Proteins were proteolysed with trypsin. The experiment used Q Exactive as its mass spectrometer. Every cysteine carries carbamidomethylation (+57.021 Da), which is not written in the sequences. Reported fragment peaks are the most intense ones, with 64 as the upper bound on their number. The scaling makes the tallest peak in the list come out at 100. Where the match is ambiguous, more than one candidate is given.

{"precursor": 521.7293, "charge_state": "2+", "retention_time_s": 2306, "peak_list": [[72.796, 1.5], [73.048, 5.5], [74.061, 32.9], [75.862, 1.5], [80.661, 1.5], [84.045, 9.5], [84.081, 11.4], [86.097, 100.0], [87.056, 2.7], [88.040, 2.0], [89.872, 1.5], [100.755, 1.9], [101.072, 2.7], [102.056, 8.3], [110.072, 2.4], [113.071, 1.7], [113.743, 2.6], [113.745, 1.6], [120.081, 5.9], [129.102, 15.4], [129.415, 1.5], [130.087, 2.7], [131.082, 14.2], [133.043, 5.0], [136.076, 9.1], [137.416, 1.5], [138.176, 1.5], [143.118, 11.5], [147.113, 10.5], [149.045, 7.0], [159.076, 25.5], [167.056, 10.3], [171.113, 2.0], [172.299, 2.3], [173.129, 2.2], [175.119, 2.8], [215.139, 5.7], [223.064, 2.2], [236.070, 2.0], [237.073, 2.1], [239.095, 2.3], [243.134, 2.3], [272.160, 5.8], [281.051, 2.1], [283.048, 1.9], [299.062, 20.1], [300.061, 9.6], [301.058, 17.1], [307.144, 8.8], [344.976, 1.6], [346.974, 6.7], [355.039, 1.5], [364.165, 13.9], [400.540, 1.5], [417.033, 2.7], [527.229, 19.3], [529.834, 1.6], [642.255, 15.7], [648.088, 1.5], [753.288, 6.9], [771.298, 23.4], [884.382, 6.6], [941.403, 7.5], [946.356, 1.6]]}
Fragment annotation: 86.097 imm(L/I) | 74.061 a1 | 159.076 b2 | 771.298 y6 | 527.229 y4 | 642.255 y5 | 129.102 y1-18 | 131.082 a2 | 364.165 y3 | 143.118 int. GL-28 | 84.081 imm(K-17) | 147.113 y1 | 84.045 imm(E-18) | 136.076 imm(Y) | 307.144 y2 | 102.056 imm(E) | 941.403 y8 | 753.288 y6-18 | 884.382 y7 | 272.160 b3 | 215.139 int. LE-28 | 133.043 imm(C(cam)) | 130.087 y1-17 | 243.134 int. LE | 171.113 int. GL
Proposed sequence: TGLEN[+0.9840]YGCK, 0.99
Chemical formula: C43H67N11O17S | Calculated monoisotopic mass: 1041.4437 Da | Intensity explained: 72% | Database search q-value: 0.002 | Measured neutral mass: 1041.444 Da | Order taken from the database: none